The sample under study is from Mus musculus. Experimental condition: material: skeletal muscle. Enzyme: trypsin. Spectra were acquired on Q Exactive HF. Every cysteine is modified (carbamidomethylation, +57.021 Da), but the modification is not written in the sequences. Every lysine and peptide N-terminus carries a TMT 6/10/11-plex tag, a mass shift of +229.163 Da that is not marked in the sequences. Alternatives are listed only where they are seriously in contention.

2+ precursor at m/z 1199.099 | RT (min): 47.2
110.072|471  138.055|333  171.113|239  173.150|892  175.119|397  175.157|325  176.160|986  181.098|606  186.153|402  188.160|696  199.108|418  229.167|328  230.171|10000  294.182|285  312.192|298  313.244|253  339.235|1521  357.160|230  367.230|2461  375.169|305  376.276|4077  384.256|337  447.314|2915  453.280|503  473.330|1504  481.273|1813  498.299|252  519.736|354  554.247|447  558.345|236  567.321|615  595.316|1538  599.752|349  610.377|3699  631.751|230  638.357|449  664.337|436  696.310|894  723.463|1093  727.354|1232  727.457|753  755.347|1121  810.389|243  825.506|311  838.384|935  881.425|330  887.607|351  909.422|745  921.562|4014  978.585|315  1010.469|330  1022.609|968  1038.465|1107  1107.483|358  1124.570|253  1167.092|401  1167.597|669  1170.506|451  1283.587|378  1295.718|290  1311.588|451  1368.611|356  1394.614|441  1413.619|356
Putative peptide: HNNCM[Oxidation]AECLTPTIYAK
Conf.: 0.99
Elemental formula: C96[13C]8H167N25[15N]2O31S3
Calculated monoisotopic mass: 2396.1693 Da
Explained intensity: 75%
Neutral mass: 2396.183 Da
Assignments: y1 = 376.276; y2 = 447.314; y3 = 610.377; y4 = 723.463; y6 = 921.562; y7 = 1022.609; y9 = 1295.718; b1 = 367.230; b2 = 481.273; b3 = 595.316; b4 = 755.347; b8^2+ = 631.751; b5-CH4SO = 838.384; b6-CH4SO = 909.422; b7-CH4SO = 1038.465; b9-CH4SO = 1311.588; a1 = 339.235; a2 = 453.280; a3 = 567.321; a4 = 727.354; precursor-CH4SO^2+ = 1167.092; TP-CO internal = 171.113; TP-H2O internal = 181.098; TP internal = 199.108; LTP-H2O internal = 294.182; LTP internal = 312.192; CLT-H2O internal = 357.160; CLT internal = 375.169; imm H = 110.072; tag ion = 230.171; precursor-CH4SO^2+ isotope = 1167.597